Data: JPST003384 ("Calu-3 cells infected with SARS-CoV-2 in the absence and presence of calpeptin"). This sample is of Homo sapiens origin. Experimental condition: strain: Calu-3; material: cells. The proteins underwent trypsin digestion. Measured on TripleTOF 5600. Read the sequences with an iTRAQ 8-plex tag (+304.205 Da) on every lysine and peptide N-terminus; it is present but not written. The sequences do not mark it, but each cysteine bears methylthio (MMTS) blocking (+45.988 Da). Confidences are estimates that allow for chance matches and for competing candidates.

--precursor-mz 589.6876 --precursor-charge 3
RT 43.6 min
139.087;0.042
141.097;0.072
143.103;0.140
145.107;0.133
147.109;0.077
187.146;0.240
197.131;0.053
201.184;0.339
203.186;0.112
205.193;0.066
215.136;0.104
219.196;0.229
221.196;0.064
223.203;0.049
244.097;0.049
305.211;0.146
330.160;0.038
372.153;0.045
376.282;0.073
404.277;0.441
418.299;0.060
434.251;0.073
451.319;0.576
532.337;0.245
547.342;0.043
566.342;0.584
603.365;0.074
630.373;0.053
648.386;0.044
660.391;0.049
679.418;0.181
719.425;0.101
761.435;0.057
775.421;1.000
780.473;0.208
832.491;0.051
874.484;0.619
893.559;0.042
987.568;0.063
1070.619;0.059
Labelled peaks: 451.32 y1 +K, 566.34 y2 +D, 679.42 y3 +I, 780.47 y4 +T, 893.56 y5 +I, 404.28 b1 +V, 532.34 b2 +Q, 603.37 b3 +A, 660.39 b4 +G, 775.42 b5 +D, 874.48 b6 +V, 987.57 b7 +I, 1070.62 b8-H2O, 376.28 a1, 215.14 internal-IT, 305.21 whole tag
Likeliest peptide: VQAGDVITIDK
Match confidence: firm, 99%
Formula: C64[13C]14H135N19[15N]2O24 | Calculated monoisotopic mass: 1766.0399 Da | Precursor error: +0.6 ppm | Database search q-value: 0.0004 | Source protein: RuvB-like 2 (RUVBL2, Q9Y230) | Residues: 187-197 | Protein's organism: Homo sapiens | Observed mass: 1766.041 Da